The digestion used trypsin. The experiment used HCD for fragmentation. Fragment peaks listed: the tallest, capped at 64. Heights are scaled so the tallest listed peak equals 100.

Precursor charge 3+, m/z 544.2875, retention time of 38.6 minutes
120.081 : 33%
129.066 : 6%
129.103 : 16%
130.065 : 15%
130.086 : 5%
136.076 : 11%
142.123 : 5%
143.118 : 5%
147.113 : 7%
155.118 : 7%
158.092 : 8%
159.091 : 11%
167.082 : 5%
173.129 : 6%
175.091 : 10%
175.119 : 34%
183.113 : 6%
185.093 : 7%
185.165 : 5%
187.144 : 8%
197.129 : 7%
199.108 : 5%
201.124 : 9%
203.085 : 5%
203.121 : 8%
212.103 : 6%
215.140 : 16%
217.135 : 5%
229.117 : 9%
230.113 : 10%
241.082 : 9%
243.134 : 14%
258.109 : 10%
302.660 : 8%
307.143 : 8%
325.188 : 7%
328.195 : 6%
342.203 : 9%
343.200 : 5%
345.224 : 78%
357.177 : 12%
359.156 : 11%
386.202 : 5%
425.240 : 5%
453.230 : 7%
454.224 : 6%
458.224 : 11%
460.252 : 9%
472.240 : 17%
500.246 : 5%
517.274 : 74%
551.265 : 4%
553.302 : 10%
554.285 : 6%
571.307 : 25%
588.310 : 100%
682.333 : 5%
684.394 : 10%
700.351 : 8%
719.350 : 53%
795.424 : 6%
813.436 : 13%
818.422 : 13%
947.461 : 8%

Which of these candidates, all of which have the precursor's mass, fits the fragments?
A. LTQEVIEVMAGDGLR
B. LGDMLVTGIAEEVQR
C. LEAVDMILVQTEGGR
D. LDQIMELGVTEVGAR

Answer: A

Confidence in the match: 99%
Marked peaks:
AG internal: 129.07
y1-NH3: 158.09
MA-CO internal: 175.09
y1: 175.12
a2: 187.14
b2-H2O: 197.13
EV-CO internal: 201.12
MA internal: 203.09
TQ-H2O internal: 212.10
b2: 215.14
EV internal: 229.12
TQ internal: 230.11
IE internal: 243.13
QE internal: 258.11
b3-H2O: 325.19
y3-NH3: 328.20
EVI internal: 342.20
b3: 343.20
y3: 345.22
QEV internal: 357.18
TQE internal: 359.16
TQEV internal: 458.22
y4: 460.25
b4: 472.24
y5-NH3: 500.25
y5: 517.27
b5-H2O: 553.30
b5-NH3: 554.29
b5: 571.31
y6: 588.31
b6: 684.39
y13-NH3 2+: 700.35
y7: 719.35
b7-H2O: 795.42
b7: 813.44
y8: 818.42
y9: 947.46